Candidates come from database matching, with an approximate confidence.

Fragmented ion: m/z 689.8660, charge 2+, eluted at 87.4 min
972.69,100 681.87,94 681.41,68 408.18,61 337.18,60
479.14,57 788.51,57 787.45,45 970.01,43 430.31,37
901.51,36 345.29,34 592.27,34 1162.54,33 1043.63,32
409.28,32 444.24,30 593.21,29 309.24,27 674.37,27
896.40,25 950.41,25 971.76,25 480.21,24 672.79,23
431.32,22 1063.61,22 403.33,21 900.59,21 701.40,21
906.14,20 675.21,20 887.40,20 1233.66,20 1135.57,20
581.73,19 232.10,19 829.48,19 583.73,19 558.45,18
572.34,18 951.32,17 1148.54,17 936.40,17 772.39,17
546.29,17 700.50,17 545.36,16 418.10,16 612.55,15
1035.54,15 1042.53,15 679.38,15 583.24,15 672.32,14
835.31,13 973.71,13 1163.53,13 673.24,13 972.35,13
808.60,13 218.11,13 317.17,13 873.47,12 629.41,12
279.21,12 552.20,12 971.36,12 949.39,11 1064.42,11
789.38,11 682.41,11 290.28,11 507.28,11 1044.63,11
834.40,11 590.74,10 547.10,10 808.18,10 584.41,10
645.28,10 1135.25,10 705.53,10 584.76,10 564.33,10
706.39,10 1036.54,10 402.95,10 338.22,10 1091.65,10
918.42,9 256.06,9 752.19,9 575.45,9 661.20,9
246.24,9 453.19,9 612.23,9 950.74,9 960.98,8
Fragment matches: 218.11 y2+ | 317.17 y3+ | 337.18 b3+ | 408.18 b4+ | 430.31 y4+ | 479.14 b5+ | 480.21 b5+ iso1 | 545.36 y5+ | 592.27 b6+ | 674.37 y6+ | 787.45 y7+ | 834.40 b8+ | 900.59 y8+ | 949.39 b9+ | 1042.53 y10+
Plausible peptides: {"[Formyl]-GNHAAILEDIVAK": 0.85}
Modifications: formylation on the N-terminus; Theoretical neutral mass: 1377.7252 Da; Cleavages seen: 9 of 12; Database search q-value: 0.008; Protein: ATP synthase subunit alpha (AB1Y20_004605, A0AB34IZR1); Observed mass: 1377.717 Da

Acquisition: organism=Prymnesium parvum. Sample conditions: strain: 12B1; material: lyophilized cell pellet; extract: tryptic peptides (urea/SDS lysate). Proteolytic enzyme: trypsin. Fragmentation by CID; spectra measured on Orbitrap Fusion. Fragments were measured at unit resolution, so match them within 0.5 m/z.